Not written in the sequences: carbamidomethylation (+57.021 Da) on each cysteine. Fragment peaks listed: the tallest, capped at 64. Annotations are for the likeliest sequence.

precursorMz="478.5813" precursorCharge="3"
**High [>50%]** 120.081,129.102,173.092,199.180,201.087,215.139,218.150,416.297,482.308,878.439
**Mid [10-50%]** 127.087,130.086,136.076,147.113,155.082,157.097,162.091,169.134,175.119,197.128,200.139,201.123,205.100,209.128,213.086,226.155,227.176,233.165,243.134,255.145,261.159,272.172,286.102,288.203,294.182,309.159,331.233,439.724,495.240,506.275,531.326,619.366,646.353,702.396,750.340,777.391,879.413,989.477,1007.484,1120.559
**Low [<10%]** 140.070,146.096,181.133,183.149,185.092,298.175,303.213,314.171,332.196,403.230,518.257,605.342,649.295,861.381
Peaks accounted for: 129.102 y1-H2O, 130.086 y1-NH3, 147.113 y1, 173.092 a2, 200.139 y3-NH3 2+, 201.087 b2, 303.213 y2, 314.171 b3, 416.297 y3, 439.724 y7 2+, 495.240 y8-H2O 2+, 531.326 y4, 646.353 y5, 777.391 y6, 878.439 y7, 989.477 y8-H2O, 1007.484 y8, 1120.559 y9
Ranked matches:
- AEILETMDDLRK	99%
PTMs: none | Calculated mass: 1432.7232 Da | Error: -0.8 ppm | Bond coverage: 10 of 11 | From protein: Lipoyl synthase (lipA, P61199) | Position in protein: 216-227 | Species: Treponema denticola | Observed mass: 1432.722 Da

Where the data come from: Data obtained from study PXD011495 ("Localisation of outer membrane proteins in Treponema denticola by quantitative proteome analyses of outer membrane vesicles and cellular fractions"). The sample was prepared from Treponema denticola ATCC 35405. Recorded for this sample: strain: ATCC 35405. Proteins were subjected to digestion with trypsin. Spectra were acquired on Q Exactive.